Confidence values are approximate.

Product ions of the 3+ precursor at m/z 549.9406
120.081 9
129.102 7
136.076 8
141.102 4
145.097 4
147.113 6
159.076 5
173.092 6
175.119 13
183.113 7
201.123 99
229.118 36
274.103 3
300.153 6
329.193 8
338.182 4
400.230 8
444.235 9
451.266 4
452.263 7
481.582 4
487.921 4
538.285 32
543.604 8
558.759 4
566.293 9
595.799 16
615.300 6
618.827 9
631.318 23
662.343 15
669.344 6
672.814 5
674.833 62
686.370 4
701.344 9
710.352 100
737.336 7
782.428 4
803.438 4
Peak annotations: y1 +R at 175.119, y3 +PG at 329.193, y6 +SNR at 686.370, y7^2 +L at 400.230, y9^2 +FE at 538.285, y10^2 +D at 595.799, y11^2 +A at 631.318, y12^2 +S at 674.833, y13^2 +A at 710.352, b2 +DL at 229.118, b3 +A at 300.153, y6-NH3 at 669.344, y7-NH3 at 782.428, y13-H2O^2 at 701.344, a2 at 201.123, internal AS at 159.076, internal SAD at 274.103, imm(F) at 120.081
Sequence: DLASADFELSNRPGR
Posterior probability: 0.99
Competing matches: nothing close
Chemical formula: C69H110N22O25
Monoisotopic mass: 1646.8012 Da
Precursor error: -0.8 ppm
Explained intensity: 76%
Bonds covered: 9 of 14
Source protein: Chromosome partitioning protein ParA (Pden_0006, A1AXX9)
Position in protein: 92-106
Precursor neutral mass: 1646.800 Da

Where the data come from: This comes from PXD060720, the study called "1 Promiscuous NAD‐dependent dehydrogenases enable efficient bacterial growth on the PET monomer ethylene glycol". The sample was obtained from Paracoccus denitrificans SD1. Experimental condition: material: cells. The enzyme used for digestion was trypsin. The fragmentation method was HCD, and the measurements were made on Orbitrap Exploris 480.